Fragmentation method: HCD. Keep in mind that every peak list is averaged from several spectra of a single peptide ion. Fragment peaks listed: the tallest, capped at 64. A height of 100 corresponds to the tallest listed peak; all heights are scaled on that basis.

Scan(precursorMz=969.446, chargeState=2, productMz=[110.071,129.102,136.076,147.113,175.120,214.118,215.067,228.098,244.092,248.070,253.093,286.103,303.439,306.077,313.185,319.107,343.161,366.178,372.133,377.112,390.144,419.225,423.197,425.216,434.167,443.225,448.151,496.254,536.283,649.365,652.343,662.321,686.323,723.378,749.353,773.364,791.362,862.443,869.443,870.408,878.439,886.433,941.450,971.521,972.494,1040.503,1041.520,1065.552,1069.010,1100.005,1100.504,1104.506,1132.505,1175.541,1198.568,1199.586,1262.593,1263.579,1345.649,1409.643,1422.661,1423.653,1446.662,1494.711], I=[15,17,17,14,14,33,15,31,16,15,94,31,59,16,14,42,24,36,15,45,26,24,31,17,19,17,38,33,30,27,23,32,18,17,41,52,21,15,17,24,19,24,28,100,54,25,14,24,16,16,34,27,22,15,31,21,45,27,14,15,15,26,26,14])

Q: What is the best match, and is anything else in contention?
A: VNEWFSAYAM[Oxidation]AGVAYSR (prob. 0.99)

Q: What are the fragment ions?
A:
immonium Y 136.076
y1 175.120
b2 214.118
b3 343.161
y3 425.216
y4 496.254
y6 652.343
y7 723.378
y8 870.408
y9 941.450
y10-CH4SO 1040.503
y10-CH4SO isotope 1041.520
y10 1104.506
y11 1175.541
y12-CH4SO 1198.568
y12-CH4SO isotope 1199.586
y12 1262.593
y12 isotope 1263.579
y13-CH4SO 1345.649
y13 1409.643

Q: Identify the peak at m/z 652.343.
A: m/z 652.343, ion y6, the last 6 residues (GVAYSR), charge 1+.